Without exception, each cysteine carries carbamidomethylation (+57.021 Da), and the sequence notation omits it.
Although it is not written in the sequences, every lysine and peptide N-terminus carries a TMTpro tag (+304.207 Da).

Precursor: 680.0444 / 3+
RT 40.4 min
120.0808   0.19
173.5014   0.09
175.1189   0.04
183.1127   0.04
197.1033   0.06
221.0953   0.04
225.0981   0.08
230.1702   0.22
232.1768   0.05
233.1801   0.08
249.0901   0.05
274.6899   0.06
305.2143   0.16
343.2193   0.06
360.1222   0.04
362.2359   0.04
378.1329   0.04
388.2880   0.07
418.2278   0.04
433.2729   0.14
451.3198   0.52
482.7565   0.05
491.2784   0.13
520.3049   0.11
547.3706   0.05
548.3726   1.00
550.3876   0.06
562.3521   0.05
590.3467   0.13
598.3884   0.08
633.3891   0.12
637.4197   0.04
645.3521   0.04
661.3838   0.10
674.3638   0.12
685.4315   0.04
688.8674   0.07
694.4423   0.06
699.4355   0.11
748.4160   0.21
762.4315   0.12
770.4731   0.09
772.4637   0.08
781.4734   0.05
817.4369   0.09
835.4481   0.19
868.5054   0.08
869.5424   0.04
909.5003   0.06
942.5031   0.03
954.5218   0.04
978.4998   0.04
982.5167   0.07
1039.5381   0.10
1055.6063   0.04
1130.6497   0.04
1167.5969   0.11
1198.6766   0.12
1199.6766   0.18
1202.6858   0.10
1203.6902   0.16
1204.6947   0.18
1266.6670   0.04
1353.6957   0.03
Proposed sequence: QSIDSFGQVSHPK (0.99)
Mods: only the fixed ones
Share of listed intensity explained: 58%
Cleavages seen: 12 of 12
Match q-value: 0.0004
Protein: Spermatogenesis associated, serine-rich 2 (Spats2, A0A8I6ANK6)
Location: 383-395
Organism: Rattus norvegicus
Stretches of unproven order: none
Fragment annotation: y2 (548.3726); y1 (451.3198); b4 (748.4160); b5 (835.4481); immonium F (120.0808); y8 M+1 (1204.6947); cleaved tag (305.2143); y8 (1203.6902); b1 (433.2729); prec-NH3^3 (674.3638); b3 (633.3891); b2 (520.3049); b8 (1167.5969); b7 (1039.5381); b5-H2O (817.4369); y4 (772.4637); internal-SH (225.0981); b6 (982.5167); y3^2 (343.2193); internal-SH-CO (197.1033); y2^2 (274.6899); y3 (685.4315); a6 (954.5218); b9 (1266.6670); b10 (1353.6957)

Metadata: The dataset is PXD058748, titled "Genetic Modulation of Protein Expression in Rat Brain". Sample organism: Rattus norvegicus. Experimental condition: material: whole brain. The enzyme used for digestion was trypsin. The mass spectrometer used was Orbitrap Fusion, with HCD as the fragmentation method.